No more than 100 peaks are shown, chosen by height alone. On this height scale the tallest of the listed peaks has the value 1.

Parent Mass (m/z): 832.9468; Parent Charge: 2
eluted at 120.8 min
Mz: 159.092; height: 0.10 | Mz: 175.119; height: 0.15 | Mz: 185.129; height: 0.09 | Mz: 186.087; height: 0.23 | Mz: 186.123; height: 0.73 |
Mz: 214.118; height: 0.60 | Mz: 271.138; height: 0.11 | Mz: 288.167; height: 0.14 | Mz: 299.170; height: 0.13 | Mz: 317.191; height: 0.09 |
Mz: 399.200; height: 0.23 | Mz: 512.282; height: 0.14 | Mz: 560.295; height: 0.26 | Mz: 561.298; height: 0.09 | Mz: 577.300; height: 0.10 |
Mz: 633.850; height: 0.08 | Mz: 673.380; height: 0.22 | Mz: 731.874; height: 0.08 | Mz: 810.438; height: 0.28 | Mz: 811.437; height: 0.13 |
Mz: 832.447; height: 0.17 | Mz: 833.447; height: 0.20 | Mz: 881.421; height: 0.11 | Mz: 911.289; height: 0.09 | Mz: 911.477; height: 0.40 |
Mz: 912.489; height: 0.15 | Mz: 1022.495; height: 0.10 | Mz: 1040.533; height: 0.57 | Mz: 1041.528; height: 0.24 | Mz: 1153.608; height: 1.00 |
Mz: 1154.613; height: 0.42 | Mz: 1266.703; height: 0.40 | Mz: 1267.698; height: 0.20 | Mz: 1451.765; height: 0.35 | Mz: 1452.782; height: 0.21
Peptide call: NVGQILETHLGWAAR (prob. 0.99)
Calculated monoisotopic mass: 1663.8794 Da
Mass error: -0.2 ppm
Share of listed intensity explained: 87%
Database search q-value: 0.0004
Organism: Cupriavidus metallidurans
Neutral mass: 1663.879 Da
Peptide ends: one end was not made by the enzyme
Annotated peaks: imm W (159.092), y1 (175.119), int(GQ) (186.087), a2 (186.123), b2 (214.118), b3 (271.138), int(GQI) (299.170), y3 (317.191), b4 (399.200), b5 (512.282), y5 (560.295), y5 isotope (561.298), y10^2 (577.300), y11^2 (633.850), y6 (673.380), y7 (810.438), y7 isotope (811.437), y8 (911.477), y8 isotope (912.489), y9-H2O (1022.495), y9 (1040.533), y9 isotope (1041.528), y10 (1153.608), y10 isotope (1154.613), y11 (1266.703), y11 isotope (1267.698), y13 (1451.765)

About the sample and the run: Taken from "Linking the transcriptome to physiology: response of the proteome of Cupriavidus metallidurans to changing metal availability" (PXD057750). Source organism: Cupriavidus metallidurans CH34. The protease used was trypsin. Setup: Orbitrap Exploris 480, HCD.